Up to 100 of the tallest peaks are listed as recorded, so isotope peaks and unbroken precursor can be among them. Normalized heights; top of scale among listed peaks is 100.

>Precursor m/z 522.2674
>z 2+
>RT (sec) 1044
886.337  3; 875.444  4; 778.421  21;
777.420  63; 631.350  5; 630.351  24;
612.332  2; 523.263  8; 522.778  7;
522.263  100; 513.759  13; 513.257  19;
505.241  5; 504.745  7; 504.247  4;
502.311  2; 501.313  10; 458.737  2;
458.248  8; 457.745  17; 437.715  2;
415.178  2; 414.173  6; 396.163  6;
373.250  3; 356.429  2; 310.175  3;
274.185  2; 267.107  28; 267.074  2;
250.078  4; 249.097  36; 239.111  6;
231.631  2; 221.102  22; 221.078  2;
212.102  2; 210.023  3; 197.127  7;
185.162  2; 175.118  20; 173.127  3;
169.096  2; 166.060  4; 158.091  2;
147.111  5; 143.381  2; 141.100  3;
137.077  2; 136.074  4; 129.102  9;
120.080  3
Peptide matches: {"EHFEQVVR": "99%"}
Mods: none; Chemical formula: C46H70N14O14; Mass error: +0.6 ppm; Explained intensity: 76%; Cleavages seen: 7 of 7; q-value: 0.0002
Interpreted peaks: 120.08 (F immonium); 158.09 (y1-NH3); 175.12 (y1); 239.11 (a2); 249.10 (b2-H2O); 267.11 (b2); 274.19 (y2); 373.25 (y3); 396.16 (b3-H2O); 414.17 (b3); 415.18 (b3 isotope); 457.75 (y7^2+); 458.25 (y7^2+ isotope); 501.31 (y4); 513.26 (parent-H2O^2+); 513.76 (parent-H2O^2+ isotope); 522.26 (parent^2+); 612.33 (y5-H2O); 630.35 (y5); 631.35 (y5 isotope); 777.42 (y6); 778.42 (y6 isotope)

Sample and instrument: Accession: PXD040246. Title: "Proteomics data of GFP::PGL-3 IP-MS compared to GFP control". This one is from Caenorhabditis elegans. Sample details: material: embryos; treatment: heat stress (26 °C); extract: GFP-Trap immunoprecipitation. Peptides were generated by digestion with trypsin. The fragmentation method was HCD, and the measurements were made on Orbitrap Exploris 480.